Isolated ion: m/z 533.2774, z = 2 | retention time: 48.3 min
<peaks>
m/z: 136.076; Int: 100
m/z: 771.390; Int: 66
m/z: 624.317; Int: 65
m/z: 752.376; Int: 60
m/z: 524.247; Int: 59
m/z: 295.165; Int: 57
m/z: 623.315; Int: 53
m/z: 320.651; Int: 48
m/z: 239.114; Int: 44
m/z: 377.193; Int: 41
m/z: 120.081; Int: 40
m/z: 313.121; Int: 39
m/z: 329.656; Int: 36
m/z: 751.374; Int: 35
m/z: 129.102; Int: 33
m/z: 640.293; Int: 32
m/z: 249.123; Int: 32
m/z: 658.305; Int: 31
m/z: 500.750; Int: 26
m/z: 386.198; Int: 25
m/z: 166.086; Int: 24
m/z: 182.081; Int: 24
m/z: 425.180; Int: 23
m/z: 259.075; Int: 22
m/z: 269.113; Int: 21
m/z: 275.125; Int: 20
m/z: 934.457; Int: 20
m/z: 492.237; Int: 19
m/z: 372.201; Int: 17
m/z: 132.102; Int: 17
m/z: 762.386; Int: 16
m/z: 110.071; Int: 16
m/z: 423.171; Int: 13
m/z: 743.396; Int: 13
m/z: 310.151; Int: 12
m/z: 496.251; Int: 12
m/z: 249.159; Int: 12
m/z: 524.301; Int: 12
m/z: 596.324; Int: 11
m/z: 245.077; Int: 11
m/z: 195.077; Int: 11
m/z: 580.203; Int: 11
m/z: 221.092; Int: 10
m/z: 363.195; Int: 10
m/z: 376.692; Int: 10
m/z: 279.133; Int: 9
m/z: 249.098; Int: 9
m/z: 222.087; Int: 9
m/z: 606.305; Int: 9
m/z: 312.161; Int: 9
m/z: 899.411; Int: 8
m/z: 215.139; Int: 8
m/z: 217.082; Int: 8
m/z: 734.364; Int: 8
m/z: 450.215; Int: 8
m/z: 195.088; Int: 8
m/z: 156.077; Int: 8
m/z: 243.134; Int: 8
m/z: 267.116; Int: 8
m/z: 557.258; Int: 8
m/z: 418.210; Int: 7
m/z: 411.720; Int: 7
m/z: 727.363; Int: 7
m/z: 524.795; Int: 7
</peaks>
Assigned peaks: 132.102 is y1 +L | 295.165 is y2 +Y | 275.125 is b2 +HH | 557.258 is b5 +GPQ | 279.133 is b5^2+ | 658.305 is b6 +T | 329.656 is b6^2+ | 771.390 is b7 +L | 386.198 is b7^2+ | 934.457 is b8 +Y | 640.293 is b6-H2O | 320.651 is b6-H2O^2+ | 377.193 is b7-H2O^2+ | 743.396 is a7 | 110.071 is imm. H | 136.076 is imm. Y
Peptide matches:
  HHGPQTLYL [high]
Mods: none
Elemental formula: C49H72N14O13
Calculated monoisotopic mass: 1064.5403 Da
Error: -0.1 ppm
Explained intensity: 37%
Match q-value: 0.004
From protein: Neutral alpha-glucosidase AB (GANAB, Q14697)
Order not shown by the fragments: G3-Q5
Further peaks fit a co-eluting peptide: THADVVQM[+15.9949]F/2 at m/z 532.25, with 166.086 is y1 | 239.114 is b2 | 310.151 is b3 | 313.121 is y2 | 425.180 is b4 | 524.247 is b5 | 623.315 is b6 | 751.374 is b7

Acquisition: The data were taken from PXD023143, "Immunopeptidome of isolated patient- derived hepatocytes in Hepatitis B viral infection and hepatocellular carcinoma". The analysed material came from Homo sapiens. HLA-I immunoprecipitation from isolated hepatocytes; peptides eluted with 0.15% TFA, 10 kDa filtered, C18/HLB desalted; nanoLC (50 cm C18, 2 h gradient) on Orbitrap Fusion Lumos, positive mode, DDA with HCD fragmentation. Proteolytic digestion was not part of the sample preparation. Note that the data were acquired on Orbitrap Fusion Lumos with HCD fragmentation.